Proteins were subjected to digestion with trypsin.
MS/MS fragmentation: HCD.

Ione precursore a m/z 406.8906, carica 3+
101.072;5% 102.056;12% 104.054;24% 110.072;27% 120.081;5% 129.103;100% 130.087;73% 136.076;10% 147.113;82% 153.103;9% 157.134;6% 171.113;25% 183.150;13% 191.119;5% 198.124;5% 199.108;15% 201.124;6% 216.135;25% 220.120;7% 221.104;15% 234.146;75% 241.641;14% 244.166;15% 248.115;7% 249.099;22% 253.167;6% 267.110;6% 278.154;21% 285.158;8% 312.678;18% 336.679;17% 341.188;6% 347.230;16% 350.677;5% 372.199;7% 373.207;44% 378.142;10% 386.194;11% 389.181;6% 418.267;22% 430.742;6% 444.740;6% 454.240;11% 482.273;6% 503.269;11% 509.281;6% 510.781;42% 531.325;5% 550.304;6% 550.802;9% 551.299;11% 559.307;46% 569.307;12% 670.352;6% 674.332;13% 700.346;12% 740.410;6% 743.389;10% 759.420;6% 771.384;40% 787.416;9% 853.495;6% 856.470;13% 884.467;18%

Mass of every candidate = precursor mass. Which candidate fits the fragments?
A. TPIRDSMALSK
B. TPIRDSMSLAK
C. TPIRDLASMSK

A.

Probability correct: 99%
Matched peaks: 147.113: y1; 234.146: y2; 347.230: y3; 418.267: y4; 454.240: y8++; 510.781: y9++; 559.307: y10++; 373.207: y10+++; 199.108: b2; 670.352: b6; 129.103: y1-H2O; 130.087: y1-NH3; 216.135: y2-H2O; 201.124: y4-NH3++; 550.304: y10-H2O++; 171.113: a2; 482.273: int(PIRD); 569.307: int(PIRDS); 700.346: int(PIRDSM); 104.054: M immonium